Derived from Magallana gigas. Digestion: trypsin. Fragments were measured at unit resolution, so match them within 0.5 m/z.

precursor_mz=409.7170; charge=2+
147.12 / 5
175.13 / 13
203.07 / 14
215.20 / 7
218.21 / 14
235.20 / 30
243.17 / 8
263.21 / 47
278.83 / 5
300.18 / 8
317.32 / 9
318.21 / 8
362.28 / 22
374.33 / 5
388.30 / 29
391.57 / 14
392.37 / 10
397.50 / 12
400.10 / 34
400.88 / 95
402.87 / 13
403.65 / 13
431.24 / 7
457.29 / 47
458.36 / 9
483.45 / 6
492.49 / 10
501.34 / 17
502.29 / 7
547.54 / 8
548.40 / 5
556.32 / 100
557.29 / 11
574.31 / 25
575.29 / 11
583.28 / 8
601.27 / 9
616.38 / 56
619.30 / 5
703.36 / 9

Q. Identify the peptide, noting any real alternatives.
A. DSDIAVAK (0.99)

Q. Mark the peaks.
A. 147.12 is y1, 175.13 is a2, 203.07 is b2, 218.21 is y2, 317.32 is y3, 388.30 is y4, 400.88 is precursor-H2O 2+, 431.24 is b4, 501.34 is y5, 583.28 is b6-H2O, 601.27 is b6, 616.38 is y6, 703.36 is y7

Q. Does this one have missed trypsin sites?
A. No missed cleavages.